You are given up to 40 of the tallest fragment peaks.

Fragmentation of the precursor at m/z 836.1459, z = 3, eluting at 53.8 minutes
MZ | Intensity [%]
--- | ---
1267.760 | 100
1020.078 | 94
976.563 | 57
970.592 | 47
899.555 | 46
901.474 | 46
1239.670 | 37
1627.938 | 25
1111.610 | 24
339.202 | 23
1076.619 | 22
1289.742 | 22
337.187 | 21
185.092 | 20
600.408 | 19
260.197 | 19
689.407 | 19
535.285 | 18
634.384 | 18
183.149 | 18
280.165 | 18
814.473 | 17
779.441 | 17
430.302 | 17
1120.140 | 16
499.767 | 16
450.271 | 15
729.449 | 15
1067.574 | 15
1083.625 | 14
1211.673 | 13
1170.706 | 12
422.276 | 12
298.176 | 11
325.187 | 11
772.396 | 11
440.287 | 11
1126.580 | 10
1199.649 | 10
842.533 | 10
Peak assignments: -
Putative IDs: no peptide assigned
Neutral mass: 2505.416 Da

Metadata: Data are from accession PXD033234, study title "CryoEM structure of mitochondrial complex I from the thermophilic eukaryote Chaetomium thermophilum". The analysed material came from Thermochaetoides thermophila. Sample conditions: material: purified mitochondrial complex I. enzyme=trypsin. Spectra from Orbitrap Fusion Lumos, fragmentation method HCD.